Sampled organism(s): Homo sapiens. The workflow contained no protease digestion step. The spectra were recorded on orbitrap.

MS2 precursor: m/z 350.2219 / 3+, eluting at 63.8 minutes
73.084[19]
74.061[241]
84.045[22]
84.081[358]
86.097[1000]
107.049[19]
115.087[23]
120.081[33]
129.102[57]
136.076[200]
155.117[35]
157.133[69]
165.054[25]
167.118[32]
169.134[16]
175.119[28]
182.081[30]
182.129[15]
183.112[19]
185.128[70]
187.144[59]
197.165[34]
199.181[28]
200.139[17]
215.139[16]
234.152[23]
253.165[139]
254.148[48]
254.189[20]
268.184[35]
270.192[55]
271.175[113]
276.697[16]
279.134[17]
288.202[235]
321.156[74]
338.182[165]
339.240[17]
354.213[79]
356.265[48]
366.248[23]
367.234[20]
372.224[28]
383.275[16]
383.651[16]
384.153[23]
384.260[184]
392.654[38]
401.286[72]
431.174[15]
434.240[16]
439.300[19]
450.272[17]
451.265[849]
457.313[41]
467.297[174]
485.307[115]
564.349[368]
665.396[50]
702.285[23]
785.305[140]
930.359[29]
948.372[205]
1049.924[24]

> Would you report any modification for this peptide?
No modifications to list.

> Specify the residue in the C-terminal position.
Tyrosine, i.e. Y.

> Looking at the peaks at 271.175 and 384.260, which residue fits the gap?
A difference of 113.085 is observed; it matches leucine or isoleucine (L/I), residue mass 113.084.

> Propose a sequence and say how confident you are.
KAALTIIRY (confidence 0.99)

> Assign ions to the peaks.
182.081 y1
338.182 y2
451.265 y3
564.349 y4
665.396 y5
200.139 b2
271.175 b3
384.260 b4
485.307 b5
321.156 y2-NH3
434.240 y3-NH3
182.129 b2-H2O
183.112 b2-NH3
253.165 b3-H2O
254.148 b3-NH3
366.248 b4-H2O
367.234 b4-NH3
467.297 b5-H2O
234.152 b5-H2O²⁺
356.265 a4
457.313 a5
157.133 internal AL-CO
185.128 internal AL
187.144 internal LT-CO
215.139 internal LT
270.192 internal IR
383.275 internal IIR
74.061 T immonium
84.081 K-NH3 immonium
86.097 L/I immonium
136.076 Y immonium

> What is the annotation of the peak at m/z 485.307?
The peak at m/z 485.307 is assigned to b5, which represents the first 5 residues (KAALT), charge 1+.

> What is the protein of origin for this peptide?
Unconventional myosin-Id (MYO1D, O94832), residues 722 to 730.